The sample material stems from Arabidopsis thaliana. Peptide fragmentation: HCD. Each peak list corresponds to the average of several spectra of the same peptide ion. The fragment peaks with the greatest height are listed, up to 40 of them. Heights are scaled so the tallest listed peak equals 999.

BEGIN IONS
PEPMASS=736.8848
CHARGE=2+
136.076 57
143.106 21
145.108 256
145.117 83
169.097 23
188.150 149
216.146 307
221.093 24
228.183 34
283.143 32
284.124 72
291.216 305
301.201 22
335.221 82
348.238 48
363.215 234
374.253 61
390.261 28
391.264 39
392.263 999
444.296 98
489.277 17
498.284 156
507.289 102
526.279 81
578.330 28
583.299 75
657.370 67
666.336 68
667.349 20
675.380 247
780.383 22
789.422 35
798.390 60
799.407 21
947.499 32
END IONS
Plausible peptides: {"[+144.1021]-AFYGTNPADTK[+144.1021]": 0.99}
Monoisotopic mass: 1471.7551 Da
Share of listed intensity explained: 90%
Residues the ladder does not order: none
Assigned peaks:
| m/z | ion |
|---|---|
| 136.08 | Imm-Y |
| 145.11 | whole tag |
| 169.10 | int(PA) |
| 188.15 | a1 |
| 216.15 | b1 |
| 221.09 | int(YG) |
| 283.14 | int(NPA) |
| 284.12 | int(PAD) |
| 291.22 | y1 |
| 335.22 | a2 |
| 363.22 | b2 |
| 374.25 | y2-H2O |
| 392.26 | y2 |
| 489.28 | y3-H2O |
| 498.28 | a3 |
| 507.29 | y3 |
| 526.28 | b3 |
| 578.33 | y4 |
| 583.30 | b4 |
| 657.37 | y5-H2O |
| 666.34 | b5-H2O |
| 667.35 | b5-H2O M+1 |
| 675.38 | y5 |
| 780.38 | b6-H2O |
| 789.42 | y6 |
| 798.39 | b6 |
| 947.50 | y8 |